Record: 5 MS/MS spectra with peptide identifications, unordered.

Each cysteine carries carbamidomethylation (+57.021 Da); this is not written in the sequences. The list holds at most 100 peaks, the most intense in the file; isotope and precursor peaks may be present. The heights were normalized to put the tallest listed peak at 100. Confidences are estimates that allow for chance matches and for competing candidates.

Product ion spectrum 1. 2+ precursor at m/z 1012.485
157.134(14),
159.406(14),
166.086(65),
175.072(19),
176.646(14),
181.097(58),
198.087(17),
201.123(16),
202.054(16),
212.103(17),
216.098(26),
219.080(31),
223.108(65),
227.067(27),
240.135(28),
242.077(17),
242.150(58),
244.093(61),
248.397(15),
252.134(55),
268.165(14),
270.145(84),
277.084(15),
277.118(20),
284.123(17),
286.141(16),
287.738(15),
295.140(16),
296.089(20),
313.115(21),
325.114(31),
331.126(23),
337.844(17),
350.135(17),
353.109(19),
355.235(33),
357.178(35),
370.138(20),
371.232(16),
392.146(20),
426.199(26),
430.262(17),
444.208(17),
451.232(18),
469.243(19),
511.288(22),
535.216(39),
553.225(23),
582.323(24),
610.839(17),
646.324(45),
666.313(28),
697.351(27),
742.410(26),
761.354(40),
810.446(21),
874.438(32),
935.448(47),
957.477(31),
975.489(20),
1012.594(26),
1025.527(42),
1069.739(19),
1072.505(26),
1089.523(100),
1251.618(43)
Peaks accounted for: 166.086 y1 +F | 223.108 y2 +G | 553.225 y5 +QDS | 666.313 y6 +L | 935.448 y9 +PTA | 219.080 b2 +AM(+15.99) | 646.324 b6 | 761.354 b7 +D | 874.438 b8 +I | 975.489 b9 +T | 1089.523 b10 +N | 535.216 y5-18 | 284.123 b3-64 | 469.243 b5-64 | 582.323 b6-64 | 697.351 b7-64 | 957.477 b9-18 | 1025.527 b10-64 | 1072.505 b10-17 | 252.134 internal-PTA-18 | 270.145 internal-PTA | 286.141 internal-GID | 313.115 internal-QDS-18 | 331.126 internal-QDS | 357.178 internal-LQD | 444.208 internal-DITN | 511.288 internal-PTALQ
Candidates, best first:
  AM(+15.99)EKGIDITNPTALQDSGF (0.99)
Explained intensity: 52% | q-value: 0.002 | From protein: Mortality factor related protein 1 (mrg-1, A7DTF0) | Protein positions: 237-255 | Residues whose order the peaks leave open: A1-M2, E3-I6, P11-A13, Q15-S17

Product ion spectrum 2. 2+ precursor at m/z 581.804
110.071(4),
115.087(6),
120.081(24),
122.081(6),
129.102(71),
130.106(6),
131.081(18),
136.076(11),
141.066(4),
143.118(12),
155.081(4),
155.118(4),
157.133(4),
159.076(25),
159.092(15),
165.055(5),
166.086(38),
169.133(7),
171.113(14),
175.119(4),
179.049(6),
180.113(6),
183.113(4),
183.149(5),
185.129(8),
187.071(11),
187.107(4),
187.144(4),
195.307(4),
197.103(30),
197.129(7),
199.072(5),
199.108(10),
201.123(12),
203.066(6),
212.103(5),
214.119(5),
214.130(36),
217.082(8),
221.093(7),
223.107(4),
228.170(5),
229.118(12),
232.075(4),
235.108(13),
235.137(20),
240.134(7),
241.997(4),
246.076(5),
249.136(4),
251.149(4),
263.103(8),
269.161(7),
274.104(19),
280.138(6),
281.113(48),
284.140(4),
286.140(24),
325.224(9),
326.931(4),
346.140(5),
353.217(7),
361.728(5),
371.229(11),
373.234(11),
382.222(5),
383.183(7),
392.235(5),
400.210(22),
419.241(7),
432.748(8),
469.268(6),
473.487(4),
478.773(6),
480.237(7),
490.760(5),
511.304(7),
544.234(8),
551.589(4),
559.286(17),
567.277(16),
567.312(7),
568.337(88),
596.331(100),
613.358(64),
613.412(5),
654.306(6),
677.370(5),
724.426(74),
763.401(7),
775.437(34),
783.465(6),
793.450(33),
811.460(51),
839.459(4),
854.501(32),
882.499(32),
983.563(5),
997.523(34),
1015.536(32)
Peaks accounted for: 166.086 y1 +F | 281.113 y2 +D | 567.277 y5 +KSA | 284.140 y5^2 | 763.401 y7 +PV | 214.130 b2 +GR | 400.210 b3 +W | 596.331 b5 +PV | 724.426 b6 +K | 811.460 b7 +S | 882.499 b8 +A | 997.523 b9 +D | 263.103 y2-18 | 197.103 b2-17 | 383.183 b3-17 | 480.237 b4-17 | 793.450 b7-18 | 432.748 b8-18^2 | 568.337 a5 | 783.465 a7 | 854.501 a8 | 131.081 internal-SA-28 | 141.066 internal-SA-18 | 159.076 internal-SA | 169.133 internal-PV-28 | 187.071 internal-AD | 197.129 internal-PV | 228.170 internal-VK | 274.104 internal-SAD | 325.224 internal-PVK | 511.304 internal-WPVK | 120.081 F immonium | 159.092 W immonium
Candidates, best first:
  GRWPVKSADF (0.99)
Explained intensity: 57% | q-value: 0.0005 | From protein: Large ribosomal subunit protein uL22 (rpl-17, Q9BL19) | Protein positions: 83-92 | Residues whose order the peaks leave open: G1-R2, P4-V5

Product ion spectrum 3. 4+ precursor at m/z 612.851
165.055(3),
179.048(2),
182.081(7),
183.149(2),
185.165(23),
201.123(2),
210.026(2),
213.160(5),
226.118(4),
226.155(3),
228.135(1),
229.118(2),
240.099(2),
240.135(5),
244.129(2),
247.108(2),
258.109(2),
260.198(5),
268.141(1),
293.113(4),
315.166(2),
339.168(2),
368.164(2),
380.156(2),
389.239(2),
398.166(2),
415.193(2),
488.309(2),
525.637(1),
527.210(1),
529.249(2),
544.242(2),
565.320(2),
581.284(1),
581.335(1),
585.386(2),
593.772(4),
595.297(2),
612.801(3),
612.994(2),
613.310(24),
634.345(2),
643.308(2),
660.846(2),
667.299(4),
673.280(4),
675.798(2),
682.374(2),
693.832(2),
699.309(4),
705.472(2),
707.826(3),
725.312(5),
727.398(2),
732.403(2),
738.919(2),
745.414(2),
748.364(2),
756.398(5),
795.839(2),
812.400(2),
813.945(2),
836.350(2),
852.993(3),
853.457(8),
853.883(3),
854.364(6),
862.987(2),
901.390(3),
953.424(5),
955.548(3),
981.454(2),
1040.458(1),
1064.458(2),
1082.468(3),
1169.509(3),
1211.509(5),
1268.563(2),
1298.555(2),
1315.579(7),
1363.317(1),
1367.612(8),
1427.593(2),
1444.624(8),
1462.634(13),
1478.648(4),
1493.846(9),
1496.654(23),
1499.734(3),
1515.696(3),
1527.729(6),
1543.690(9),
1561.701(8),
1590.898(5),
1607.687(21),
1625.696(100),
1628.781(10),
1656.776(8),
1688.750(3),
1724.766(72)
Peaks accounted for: 260.198 y2 +KL | 389.239 y3 +E | 488.309 y4 +V | 745.414 y6 +EQ | 955.548 y8 +PI | 1493.846 b13 | 1590.898 b14 +P | 727.398 y6-18 | 738.919 b13-17^2
Candidates, best first:
  KVKKSAKKAHEEEPIEQVEKL (0.90)
Explained intensity: 6% | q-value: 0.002 | From protein: 26S rRNA (cytosine-C(5))-methyltransferase nsun-1 (nsun-1, Q9TYV5) | Protein positions: 46-66 | Residues whose order the peaks leave open: K1-E13, E16-Q17, K20-L21

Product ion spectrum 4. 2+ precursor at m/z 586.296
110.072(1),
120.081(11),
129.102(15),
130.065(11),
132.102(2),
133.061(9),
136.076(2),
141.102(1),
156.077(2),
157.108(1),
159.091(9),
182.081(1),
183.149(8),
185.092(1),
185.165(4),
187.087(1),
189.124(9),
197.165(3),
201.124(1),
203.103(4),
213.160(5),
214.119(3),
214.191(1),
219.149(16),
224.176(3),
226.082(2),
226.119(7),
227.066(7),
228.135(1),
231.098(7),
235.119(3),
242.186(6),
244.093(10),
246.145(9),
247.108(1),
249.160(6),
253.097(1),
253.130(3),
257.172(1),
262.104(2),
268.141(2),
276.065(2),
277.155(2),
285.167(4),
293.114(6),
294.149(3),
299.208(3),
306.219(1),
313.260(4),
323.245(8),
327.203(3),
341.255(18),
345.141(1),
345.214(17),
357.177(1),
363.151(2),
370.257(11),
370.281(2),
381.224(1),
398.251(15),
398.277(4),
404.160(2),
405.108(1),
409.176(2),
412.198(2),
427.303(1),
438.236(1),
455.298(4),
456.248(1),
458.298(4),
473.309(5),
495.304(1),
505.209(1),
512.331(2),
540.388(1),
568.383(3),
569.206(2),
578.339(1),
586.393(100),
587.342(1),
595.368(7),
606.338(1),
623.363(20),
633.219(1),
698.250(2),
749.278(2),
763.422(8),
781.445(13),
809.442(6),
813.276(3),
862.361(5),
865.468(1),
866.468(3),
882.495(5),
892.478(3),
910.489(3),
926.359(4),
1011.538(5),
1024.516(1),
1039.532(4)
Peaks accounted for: 133.061 y1 +N | 262.104 y2 +E | 363.151 y3 +T | 285.167 b2 +RQ | 398.251 b3 +L | 495.304 b4 +P | 623.363 b5 +Q | 809.442 b6 +W | 910.489 b7 +T | 1039.532 b8 +E | 244.093 y2-18 | 345.141 y3-18 | 268.141 b2-17 | 381.224 b3-17 | 606.338 b5-17 | 892.478 b7-18 | 257.172 a2 | 370.257 a3 | 595.368 a5 | 781.445 a6 | 882.495 a7 | 1011.538 a8 | 412.198 internal-PQW | 159.091 W immonium
Candidates, best first:
  RQLPQWTEN (0.99)
Explained intensity: 26% | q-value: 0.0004 | From protein: Vitellogenin-6 (vit-6, P18948) | Protein positions: 337-345 | Residues whose order the peaks leave open: R1-Q2

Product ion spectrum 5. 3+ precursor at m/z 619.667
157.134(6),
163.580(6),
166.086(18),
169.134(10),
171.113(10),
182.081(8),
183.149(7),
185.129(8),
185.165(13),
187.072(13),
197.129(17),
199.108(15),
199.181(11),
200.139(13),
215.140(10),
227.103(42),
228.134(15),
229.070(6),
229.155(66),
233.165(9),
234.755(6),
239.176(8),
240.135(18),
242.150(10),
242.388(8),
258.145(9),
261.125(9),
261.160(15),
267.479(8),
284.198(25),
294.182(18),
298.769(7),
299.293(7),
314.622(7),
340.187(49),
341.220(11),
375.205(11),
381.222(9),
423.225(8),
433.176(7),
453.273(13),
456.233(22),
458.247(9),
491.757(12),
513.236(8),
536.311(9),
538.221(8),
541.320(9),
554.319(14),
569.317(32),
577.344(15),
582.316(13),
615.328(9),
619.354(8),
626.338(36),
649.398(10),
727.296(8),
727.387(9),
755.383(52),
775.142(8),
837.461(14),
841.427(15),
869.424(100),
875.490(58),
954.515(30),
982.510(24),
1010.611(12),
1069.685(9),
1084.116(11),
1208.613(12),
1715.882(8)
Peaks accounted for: 166.086 y1 +F | 294.182 y2 +K | 423.225 y3 +E | 536.311 y4 +I | 649.398 y5 +L | 875.490 y7 +PE | 456.233 b5 | 569.317 b6 +L | 626.338 b7 +G | 755.383 b8 +E | 869.424 b9 +N | 982.510 b10 +L | 491.757 b10^2 | 1208.613 b12 +PE | 837.461 b16-18^2 | 541.320 a6 | 727.387 a8 | 841.427 a9 | 954.515 a10 | 228.134 internal-GGL | 340.187 internal-LPE | 453.273 internal-LPEL | 582.316 internal-PELIE
Candidates, best first:
  RANGGLGENLPELIEKF (0.99)
Explained intensity: 50% | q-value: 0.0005 | From protein: 39S ribosomal protein L1, mitochondrial (mrpl-1, Q7KPW7) | Protein positions: 242-258 | Residues whose order the peaks leave open: R1-G5, P11-E12

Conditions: Sampled organism(s): Caenorhabditis elegans. Cleaved with chymotrypsin.